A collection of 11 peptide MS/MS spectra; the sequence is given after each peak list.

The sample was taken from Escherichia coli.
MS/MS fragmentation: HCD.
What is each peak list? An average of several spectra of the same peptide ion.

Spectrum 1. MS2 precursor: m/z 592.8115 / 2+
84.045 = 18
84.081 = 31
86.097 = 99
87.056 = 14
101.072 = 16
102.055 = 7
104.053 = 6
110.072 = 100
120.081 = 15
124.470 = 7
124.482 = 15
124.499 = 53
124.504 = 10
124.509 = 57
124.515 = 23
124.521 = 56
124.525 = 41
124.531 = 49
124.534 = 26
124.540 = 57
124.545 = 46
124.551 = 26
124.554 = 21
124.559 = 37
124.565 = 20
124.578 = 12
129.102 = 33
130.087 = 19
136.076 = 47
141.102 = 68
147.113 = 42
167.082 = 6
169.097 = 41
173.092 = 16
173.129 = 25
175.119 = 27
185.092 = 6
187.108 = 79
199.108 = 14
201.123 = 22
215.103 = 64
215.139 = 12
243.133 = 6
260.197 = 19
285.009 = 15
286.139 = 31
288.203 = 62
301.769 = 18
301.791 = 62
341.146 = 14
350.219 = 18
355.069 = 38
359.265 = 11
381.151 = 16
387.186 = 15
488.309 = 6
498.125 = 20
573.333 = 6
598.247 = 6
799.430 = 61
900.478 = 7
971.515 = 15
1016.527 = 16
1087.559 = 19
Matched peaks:
84.05	immonium E-H2O
84.08	immonium K-NH3
86.10	immonium L/I
101.07	immonium Q
102.06	immonium E
129.10	y1-H2O
130.09	y1-NH3
141.10	a2
147.11	y1
169.10	b2
260.20	y2
341.15	b4
359.27	y3
488.31	y4
598.25	b6
1016.53	y9
1087.56	y10
Peptide matches:
1) PAGDEQVEVLK (confidence 0.99)
Order taken from the database: G3-D4, E5-Q6

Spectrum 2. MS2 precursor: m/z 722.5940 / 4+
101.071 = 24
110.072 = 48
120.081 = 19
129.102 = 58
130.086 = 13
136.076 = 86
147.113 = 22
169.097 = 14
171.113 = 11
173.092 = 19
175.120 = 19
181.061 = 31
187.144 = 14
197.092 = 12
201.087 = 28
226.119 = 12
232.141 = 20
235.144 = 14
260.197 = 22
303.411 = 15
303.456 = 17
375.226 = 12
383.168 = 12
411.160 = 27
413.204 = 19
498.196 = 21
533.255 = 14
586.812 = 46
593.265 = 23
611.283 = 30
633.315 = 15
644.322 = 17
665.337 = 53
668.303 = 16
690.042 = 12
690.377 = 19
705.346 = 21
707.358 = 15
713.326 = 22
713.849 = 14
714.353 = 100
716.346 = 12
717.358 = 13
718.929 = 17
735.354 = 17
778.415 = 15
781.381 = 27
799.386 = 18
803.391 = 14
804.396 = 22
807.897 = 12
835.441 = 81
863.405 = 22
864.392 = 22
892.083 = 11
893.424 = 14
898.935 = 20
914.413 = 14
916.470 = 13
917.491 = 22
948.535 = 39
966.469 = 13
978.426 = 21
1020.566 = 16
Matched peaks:
101.07	immonium Q
110.07	immonium H
120.08	immonium F
175.12	y1
232.14	y2
533.26	b16^3
633.32	b13-H2O^2
735.35	b15^2
799.39	b16^2
804.40	b8
863.41	b17^2
864.39	y8
898.94	b18^2
914.41	y9-CH4SO
978.43	y9
Peptide matches:
1) N(deam)GADFGKLAIAHSADQQALNGGQM(ox)GWGR (confidence 0.90)
Order taken from the database: N1-L8, A9-D15, G21-W26

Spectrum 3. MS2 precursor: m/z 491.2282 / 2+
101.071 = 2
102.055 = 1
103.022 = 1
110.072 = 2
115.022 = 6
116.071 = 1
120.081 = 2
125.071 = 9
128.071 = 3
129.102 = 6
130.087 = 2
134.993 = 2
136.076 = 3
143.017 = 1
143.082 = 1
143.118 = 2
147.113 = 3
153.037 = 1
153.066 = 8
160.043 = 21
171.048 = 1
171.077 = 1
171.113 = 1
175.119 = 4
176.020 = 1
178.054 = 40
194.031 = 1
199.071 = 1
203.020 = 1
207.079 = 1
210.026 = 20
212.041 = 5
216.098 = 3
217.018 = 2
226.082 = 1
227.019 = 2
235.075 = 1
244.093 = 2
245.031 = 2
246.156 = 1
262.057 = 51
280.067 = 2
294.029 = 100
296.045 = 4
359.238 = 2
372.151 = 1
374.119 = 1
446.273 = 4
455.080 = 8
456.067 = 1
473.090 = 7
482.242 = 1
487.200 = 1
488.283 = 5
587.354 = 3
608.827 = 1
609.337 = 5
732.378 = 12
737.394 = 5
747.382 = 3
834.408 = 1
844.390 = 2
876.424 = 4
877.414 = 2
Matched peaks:
102.06	immonium E
171.08	b2-CH4SO
175.12	y1
207.08	a2
235.08	b2
246.16	y2
359.24	y3
488.28	y4
587.35	y5
747.38	y6
834.41	y7
Peptide matches:
1) M(ox)SC(cam)VELAR (confidence 0.90)
Order taken from the database: none

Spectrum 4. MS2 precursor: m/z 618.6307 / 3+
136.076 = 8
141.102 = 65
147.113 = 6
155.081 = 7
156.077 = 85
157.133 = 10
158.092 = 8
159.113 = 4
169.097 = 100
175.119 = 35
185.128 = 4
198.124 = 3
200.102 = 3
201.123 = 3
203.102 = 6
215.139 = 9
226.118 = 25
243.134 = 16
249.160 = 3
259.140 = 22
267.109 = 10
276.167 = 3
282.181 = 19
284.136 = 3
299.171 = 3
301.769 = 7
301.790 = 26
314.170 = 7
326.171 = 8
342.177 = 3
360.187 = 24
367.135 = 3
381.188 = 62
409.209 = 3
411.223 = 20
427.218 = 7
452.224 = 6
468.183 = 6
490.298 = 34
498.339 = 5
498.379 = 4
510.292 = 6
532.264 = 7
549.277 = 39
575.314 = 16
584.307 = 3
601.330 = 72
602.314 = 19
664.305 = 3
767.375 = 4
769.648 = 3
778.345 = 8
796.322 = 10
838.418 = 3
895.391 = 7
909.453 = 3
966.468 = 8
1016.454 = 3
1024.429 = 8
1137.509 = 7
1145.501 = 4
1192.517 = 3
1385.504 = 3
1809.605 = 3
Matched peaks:
141.10	a2
156.08	y1
157.13	AI-CO internal
169.10	b2
185.13	AI internal
198.12	PQ-CO internal
200.10	AQ internal
215.14	IE-CO internal
226.12	PQ internal
243.13	IE internal
267.11	y2-NH3
282.18	b3
284.14	y2
299.17	VAQ internal
314.17	AIE internal
367.14	HND internal
381.19	y3
411.22	b4
452.22	y4
468.18	THND internal
510.29	b5
549.28	y5
664.31	y6
778.35	y7
1016.45	y9
1145.50	y10
Peptide matches:
1) PAIEVAQETHNDPAPQH (confidence 0.99)
Order taken from the database: P1-A2, A6-Q7, T9-H10

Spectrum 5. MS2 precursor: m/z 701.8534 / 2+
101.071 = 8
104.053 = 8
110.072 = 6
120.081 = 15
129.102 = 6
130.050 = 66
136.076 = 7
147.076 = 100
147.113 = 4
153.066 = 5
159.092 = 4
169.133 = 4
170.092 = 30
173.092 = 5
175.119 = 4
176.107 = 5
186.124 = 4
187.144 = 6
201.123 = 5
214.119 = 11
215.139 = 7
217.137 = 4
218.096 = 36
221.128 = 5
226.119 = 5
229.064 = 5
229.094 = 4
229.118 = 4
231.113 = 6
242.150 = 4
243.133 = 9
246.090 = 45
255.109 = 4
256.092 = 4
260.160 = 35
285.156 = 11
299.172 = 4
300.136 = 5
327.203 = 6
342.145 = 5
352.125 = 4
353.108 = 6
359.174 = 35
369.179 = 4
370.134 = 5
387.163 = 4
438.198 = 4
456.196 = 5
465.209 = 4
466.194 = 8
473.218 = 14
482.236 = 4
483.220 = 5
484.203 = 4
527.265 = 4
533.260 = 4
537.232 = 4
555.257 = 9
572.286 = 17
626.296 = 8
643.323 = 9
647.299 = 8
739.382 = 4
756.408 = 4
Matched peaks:
101.07	immonium Q
104.05	immonium M
130.05	y1-NH3
147.08	y1
186.12	NV-CO internal
187.14	TL-CO internal
214.12	NV internal
215.14	TL internal
218.10	a2
229.06	b2-NH3
242.15	y2-H2O
243.13	y2-NH3
246.09	b2
260.16	y2
285.16	NVA internal
299.17	ALN internal
327.20	INV internal
342.15	b3-NH3
359.17	b3
456.20	b4-NH3
473.22	b4
533.26	y5
555.26	b5-NH3
572.29	b5
626.30	b6-NH3
643.32	b6
647.30	y6
739.38	b7-NH3
756.41	b7
Peptide matches:
1) NMINVALNN(deam)GTLQ (confidence 0.95)
Order taken from the database: N1-M2, N9-T11

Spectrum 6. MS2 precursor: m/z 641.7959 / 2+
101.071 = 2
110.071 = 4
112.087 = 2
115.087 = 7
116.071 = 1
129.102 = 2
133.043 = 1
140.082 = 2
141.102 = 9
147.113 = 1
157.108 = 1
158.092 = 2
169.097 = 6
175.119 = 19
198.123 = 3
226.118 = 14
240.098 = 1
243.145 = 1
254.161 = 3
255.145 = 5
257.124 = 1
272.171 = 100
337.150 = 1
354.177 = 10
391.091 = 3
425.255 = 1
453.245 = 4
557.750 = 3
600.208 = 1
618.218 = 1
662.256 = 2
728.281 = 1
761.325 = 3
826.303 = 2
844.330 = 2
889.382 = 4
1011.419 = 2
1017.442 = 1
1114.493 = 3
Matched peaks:
101.07	immonium Q
112.09	immonium R-NH3
133.04	immonium C(cam)
141.10	a2
157.11	y1-H2O
158.09	y1-NH3
169.10	b2
175.12	y1
198.12	PQ-CO internal
226.12	PQ internal
254.16	y2-H2O
255.15	y2-NH3
257.12	QQ internal
272.17	y2
354.18	PQQ internal
391.09	C(cam)DD internal
453.25	PQQV internal
557.75	y9^2
662.26	y5
761.33	y6
889.38	y7
1011.42	b9
1017.44	y8
1114.49	y9
Peptide matches:
1) PAPQQVC(cam)DDPR (confidence 0.99)
Order taken from the database: P1-A2, C7-D9

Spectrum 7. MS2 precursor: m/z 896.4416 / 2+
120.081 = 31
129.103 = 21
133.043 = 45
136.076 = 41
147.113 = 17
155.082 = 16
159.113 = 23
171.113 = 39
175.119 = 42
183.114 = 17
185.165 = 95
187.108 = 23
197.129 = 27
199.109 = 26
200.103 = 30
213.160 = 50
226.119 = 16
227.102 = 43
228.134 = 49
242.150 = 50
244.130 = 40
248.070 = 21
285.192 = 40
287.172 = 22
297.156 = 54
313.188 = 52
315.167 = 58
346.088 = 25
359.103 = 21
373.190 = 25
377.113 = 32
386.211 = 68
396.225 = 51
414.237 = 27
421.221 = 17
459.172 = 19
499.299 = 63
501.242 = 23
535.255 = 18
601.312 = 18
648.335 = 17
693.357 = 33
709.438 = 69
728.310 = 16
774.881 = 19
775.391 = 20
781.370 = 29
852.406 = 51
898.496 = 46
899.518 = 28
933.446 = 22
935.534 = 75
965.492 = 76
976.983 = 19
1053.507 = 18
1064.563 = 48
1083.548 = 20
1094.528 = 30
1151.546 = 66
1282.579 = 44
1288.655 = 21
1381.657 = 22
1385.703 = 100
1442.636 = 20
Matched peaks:
175.12	y1
199.11	a2
227.10	b2
499.30	y4
709.44	y6
728.31	b7
774.88	y14-NH3^2
775.39	y14-NH3^2 iso1
935.53	y8
1064.56	y9
Peptide matches:
1) PESLEGDEPEPLPQVR (confidence 0.90)
Order taken from the database: P1-E2, S3-D7, P9-E10, P11-L12, P13-V15

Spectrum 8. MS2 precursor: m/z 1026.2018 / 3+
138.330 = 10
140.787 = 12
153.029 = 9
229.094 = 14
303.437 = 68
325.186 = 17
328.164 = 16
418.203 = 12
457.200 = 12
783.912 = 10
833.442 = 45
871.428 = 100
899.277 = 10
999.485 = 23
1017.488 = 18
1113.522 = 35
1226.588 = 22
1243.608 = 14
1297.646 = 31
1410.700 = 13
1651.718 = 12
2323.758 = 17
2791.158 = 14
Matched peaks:
229.09	b2
325.19	PLN internal
328.16	b3
418.20	y3
457.20	b4
871.43	y7
999.49	y8
1113.52	y9
1226.59	y10
1243.61	b11
1297.65	y11
1410.70	y12
Peptide matches:
1) NNVEELLKSN(deam)TPLNVLALNQPENIENR (confidence 0.85)
Order taken from the database: E5-T11, P12-V15, P21-I24, E25-R27

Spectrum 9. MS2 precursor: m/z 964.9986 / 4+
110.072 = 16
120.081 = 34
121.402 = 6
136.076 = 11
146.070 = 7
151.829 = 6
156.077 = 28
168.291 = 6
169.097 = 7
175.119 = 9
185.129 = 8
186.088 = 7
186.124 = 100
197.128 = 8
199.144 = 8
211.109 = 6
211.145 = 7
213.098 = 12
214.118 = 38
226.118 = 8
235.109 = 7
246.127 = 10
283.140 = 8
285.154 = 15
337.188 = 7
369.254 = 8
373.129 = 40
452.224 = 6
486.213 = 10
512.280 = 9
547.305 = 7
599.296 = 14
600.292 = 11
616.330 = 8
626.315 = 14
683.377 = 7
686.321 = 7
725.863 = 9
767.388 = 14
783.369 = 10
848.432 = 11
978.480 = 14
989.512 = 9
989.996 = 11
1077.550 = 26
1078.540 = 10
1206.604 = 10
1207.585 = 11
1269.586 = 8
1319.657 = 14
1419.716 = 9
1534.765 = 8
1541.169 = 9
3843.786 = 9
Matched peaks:
110.07	immonium H
136.08	immonium Y
156.08	y1
186.09	AN internal
186.12	a2
199.14	VV internal
213.10	y2
214.12	b2
235.11	YA internal
285.15	b3
373.13	y3
486.21	y4
512.28	b5
599.30	y5
600.29	y5 iso1
767.39	y13^2
978.48	y8
Peptide matches:
1) NVANLVIHTDLNC(cam)LSVVQYAVDVLEVEHIIIC(cam)GH (confidence 0.90)
Order taken from the database: N1-V2, N4-L5, V6-V21, D22-V26, E27-I29

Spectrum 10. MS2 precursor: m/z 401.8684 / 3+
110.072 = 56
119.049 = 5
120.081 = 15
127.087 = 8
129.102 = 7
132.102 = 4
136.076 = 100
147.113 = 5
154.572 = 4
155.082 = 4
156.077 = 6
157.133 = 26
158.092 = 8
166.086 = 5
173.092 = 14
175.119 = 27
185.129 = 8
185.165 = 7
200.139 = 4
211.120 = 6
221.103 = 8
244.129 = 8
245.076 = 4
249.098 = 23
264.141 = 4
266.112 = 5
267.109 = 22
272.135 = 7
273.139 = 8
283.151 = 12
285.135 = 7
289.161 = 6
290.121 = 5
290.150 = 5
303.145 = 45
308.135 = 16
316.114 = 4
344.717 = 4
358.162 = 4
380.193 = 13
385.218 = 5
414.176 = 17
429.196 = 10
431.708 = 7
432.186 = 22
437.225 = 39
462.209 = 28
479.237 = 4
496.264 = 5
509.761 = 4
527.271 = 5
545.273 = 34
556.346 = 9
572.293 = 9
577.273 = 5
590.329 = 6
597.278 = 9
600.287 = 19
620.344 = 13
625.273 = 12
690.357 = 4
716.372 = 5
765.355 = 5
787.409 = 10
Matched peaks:
110.07	immonium H
120.08	immonium F
127.09	PG-CO internal
136.08	immonium Y
155.08	PG internal
158.09	a2
166.09	y1
211.12	b4-H2O^2
249.10	EH-H2O internal
267.11	EH internal
273.14	y4^2
285.14	y2-H2O
303.15	y2
380.19	LEH internal
414.18	y3-H2O
431.71	y7^2
432.19	y3
479.24	b5-NH3
496.26	b5
509.76	y8^2
545.27	y4
765.36	y6
Peptide matches:
1) NARPGYLEHF (confidence 0.99)
Order taken from the database: N1-A2

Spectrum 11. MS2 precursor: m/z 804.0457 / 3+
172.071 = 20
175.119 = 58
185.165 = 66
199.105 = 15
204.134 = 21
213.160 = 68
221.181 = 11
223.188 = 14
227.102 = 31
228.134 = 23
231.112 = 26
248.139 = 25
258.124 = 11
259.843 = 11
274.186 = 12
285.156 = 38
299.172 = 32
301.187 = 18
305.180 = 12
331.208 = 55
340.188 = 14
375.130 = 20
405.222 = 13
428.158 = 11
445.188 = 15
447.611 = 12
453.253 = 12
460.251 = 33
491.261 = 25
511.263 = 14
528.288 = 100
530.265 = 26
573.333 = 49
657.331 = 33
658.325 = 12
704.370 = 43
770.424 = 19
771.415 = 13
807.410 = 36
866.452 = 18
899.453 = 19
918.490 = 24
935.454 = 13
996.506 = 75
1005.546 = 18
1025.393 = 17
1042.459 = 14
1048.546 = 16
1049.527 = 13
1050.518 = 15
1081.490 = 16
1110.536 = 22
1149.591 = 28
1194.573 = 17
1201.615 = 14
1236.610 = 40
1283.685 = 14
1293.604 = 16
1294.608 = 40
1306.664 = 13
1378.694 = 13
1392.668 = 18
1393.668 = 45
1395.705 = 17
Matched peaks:
172.07	b2
175.12	y1
274.19	y2
285.16	b3
331.21	y3
375.13	C(cam)VD internal
428.16	b4-NH3
445.19	b4
460.25	y4
573.33	y5
704.37	y6
918.49	y8
1005.55	y9
1149.59	y11
1236.61	y12
Peptide matches:
1) NGLC(cam)VDEN(deam)GTLSGSSLTMIEGVR (confidence 0.99)
Order taken from the database: N1-G2, V5-L11, G13-S14, L16-T17